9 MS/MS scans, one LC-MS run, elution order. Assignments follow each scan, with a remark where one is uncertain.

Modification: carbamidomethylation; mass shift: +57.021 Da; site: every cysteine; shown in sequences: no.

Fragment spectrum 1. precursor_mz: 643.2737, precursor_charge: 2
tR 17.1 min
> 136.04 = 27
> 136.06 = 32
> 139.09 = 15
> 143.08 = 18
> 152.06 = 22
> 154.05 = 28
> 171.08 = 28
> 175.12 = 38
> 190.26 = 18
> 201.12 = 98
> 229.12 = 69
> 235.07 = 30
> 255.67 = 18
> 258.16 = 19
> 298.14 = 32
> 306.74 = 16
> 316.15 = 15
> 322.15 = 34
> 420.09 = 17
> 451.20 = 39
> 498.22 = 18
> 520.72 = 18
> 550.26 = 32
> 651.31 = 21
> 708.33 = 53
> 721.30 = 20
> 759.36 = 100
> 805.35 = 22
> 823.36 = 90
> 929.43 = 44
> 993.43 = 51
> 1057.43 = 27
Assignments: -
Sequence: none found

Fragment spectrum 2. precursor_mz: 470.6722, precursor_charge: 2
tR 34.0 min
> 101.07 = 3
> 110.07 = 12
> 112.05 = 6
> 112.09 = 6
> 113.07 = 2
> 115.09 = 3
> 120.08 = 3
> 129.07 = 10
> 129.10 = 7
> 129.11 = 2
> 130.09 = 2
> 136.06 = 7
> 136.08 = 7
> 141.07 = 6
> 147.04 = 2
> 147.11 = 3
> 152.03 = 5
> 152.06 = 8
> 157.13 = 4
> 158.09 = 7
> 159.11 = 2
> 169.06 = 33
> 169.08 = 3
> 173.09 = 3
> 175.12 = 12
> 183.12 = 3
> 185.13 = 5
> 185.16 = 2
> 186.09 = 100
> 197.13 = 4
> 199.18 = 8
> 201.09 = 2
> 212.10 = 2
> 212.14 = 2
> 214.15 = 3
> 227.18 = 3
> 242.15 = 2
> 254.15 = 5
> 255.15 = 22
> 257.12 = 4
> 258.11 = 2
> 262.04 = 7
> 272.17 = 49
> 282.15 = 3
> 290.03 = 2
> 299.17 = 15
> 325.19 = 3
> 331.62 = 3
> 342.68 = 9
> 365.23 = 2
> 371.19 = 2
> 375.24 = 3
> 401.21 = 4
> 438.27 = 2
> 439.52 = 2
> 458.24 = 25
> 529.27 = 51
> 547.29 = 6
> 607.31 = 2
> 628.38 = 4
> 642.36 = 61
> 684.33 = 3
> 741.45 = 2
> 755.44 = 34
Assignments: -
Sequence: unknown
A peptide near this m/z would explain some peaks: GQILAGEPR (2+), giving 175.12: y(1), 186.09: b(2), 272.17: y(2), 299.17: b(3), 401.21: y(3), 458.24: y(4), 529.27: y(5), 642.36: y(6), 755.44: y(7)

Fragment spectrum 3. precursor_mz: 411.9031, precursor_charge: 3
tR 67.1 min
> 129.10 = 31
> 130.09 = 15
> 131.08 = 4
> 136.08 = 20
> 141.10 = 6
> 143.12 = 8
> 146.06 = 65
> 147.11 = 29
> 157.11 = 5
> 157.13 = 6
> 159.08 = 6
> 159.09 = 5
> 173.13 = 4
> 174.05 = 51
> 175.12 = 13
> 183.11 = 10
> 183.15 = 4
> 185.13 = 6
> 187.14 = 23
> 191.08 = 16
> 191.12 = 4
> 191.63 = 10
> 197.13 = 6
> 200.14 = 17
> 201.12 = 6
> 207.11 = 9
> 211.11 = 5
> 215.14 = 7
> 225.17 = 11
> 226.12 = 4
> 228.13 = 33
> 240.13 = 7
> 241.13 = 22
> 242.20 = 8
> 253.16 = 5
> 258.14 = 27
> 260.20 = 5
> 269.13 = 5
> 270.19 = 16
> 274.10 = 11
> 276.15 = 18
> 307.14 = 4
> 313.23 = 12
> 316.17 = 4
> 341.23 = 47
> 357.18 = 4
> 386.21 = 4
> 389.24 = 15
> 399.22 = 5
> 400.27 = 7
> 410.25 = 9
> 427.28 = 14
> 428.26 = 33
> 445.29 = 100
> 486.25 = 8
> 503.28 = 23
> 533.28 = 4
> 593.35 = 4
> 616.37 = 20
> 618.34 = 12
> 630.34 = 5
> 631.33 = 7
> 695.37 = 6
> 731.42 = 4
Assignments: -
Sequence: no reliable match

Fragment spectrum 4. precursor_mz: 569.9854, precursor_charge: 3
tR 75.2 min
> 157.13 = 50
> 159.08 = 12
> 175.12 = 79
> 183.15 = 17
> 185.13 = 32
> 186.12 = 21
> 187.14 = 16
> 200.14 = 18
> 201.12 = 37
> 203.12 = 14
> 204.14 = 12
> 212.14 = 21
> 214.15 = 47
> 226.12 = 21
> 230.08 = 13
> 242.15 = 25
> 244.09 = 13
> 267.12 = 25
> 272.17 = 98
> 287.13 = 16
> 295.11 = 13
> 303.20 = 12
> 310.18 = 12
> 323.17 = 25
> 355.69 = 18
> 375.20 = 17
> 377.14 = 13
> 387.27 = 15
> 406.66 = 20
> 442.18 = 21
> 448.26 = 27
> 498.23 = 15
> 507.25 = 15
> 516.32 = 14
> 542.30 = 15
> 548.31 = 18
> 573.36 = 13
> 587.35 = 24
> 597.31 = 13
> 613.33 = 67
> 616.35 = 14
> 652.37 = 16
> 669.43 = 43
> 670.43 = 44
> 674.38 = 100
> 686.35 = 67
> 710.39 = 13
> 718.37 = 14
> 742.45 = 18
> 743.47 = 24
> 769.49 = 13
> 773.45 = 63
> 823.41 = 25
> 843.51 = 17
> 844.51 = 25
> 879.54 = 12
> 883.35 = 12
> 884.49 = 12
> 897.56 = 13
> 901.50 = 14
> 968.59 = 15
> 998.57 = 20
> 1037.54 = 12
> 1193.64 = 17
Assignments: -
Sequence: no peptide assigned

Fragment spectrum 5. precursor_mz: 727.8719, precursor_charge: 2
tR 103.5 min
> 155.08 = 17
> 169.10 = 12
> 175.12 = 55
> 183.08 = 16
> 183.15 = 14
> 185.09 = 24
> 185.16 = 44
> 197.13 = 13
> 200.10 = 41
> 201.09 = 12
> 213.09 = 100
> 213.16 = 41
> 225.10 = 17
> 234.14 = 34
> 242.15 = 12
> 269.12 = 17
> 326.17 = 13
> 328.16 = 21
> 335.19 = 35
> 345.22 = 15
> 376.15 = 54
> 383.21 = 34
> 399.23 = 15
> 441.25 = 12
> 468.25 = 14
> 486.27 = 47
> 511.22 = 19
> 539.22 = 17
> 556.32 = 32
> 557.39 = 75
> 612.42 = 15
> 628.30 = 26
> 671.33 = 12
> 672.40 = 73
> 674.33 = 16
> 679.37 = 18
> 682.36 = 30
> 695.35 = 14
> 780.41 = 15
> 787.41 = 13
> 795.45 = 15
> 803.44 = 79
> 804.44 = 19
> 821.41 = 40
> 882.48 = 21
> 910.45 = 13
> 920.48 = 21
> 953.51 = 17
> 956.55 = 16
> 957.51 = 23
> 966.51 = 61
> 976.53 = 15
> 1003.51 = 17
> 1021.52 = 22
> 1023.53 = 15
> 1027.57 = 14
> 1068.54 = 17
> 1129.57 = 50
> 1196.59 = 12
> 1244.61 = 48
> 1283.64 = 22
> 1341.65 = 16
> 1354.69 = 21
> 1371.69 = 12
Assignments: -
Sequence: unknown

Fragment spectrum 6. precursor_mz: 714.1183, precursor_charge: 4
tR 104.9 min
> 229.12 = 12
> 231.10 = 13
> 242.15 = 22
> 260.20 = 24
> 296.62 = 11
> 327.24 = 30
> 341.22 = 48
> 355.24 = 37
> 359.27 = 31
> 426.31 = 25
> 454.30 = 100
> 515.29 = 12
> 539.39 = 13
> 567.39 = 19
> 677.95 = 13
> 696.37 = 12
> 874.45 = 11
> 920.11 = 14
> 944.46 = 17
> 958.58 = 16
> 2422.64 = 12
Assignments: -
Sequence: not identified

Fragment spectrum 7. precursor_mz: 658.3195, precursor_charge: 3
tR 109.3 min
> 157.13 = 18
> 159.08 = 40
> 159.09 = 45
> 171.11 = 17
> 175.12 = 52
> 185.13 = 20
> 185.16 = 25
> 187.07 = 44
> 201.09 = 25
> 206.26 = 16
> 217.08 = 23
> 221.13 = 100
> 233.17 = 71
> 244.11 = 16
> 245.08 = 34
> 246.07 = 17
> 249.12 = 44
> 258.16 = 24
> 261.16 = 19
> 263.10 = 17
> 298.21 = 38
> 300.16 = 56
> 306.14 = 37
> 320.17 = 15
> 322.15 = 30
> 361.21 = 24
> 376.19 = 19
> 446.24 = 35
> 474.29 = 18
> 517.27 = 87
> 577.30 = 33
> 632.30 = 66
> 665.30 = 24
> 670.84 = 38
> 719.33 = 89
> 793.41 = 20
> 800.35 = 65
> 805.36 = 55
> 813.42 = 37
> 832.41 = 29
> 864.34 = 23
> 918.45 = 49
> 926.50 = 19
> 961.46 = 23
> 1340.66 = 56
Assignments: 577.30: y(5), 813.42: y(7), 926.50: y(8), 1340.66: y(12), 670.84: y(12)²⁺, 261.16: b(2), 376.19: b(3), 233.17: a(2)
Sequence: LFDEQPDAMLHVGPFEK
Certainty: strong
Calculated mass: 1971.9400 Da; Source protein: Transcriptional regulator AbiEi antitoxin N-terminal domain-containing protein (Rmet_1561, Q1LN32)

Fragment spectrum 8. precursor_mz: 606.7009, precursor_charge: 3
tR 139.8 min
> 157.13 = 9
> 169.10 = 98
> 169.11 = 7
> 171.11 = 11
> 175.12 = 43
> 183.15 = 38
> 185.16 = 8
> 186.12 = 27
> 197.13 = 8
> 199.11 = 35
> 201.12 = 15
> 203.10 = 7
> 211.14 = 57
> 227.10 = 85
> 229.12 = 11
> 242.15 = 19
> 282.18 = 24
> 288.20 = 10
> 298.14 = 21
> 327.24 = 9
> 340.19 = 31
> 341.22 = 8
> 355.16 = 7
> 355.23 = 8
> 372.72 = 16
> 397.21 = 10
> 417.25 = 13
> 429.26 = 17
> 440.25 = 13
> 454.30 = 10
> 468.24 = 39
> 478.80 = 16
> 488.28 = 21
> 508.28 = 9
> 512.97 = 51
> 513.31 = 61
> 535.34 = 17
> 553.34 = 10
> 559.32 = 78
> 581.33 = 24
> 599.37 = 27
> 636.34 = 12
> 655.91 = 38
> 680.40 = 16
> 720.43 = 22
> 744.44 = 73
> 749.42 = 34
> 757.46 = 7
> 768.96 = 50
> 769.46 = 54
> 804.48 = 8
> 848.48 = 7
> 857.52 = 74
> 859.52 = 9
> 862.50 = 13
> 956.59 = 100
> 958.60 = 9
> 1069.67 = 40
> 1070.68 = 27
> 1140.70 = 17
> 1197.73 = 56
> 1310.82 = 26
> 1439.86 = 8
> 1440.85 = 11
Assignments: -
Sequence: no peptide assigned

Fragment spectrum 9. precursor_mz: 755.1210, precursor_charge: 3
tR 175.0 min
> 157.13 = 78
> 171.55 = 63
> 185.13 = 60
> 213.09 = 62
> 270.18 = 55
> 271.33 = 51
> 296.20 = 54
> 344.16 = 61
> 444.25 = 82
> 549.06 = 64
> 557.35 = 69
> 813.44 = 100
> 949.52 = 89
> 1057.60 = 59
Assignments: 444.25: y(4), 557.35: y(5)
Sequence: AQDLNLVTAALVTLALVLPATR
Certainty: very weak

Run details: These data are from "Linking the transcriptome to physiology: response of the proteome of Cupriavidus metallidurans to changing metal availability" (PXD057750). The sample comes from Cupriavidus metallidurans CH34. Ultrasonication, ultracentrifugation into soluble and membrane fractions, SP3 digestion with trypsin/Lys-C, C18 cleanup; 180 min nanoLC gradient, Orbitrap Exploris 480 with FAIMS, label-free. Experimental condition: medium: Tris-buffered mineral salt medium with sodium gluconate. Proteolytic enzyme: trypsin. The fragmentation method was HCD, and the measurements were made on Orbitrap Exploris 480.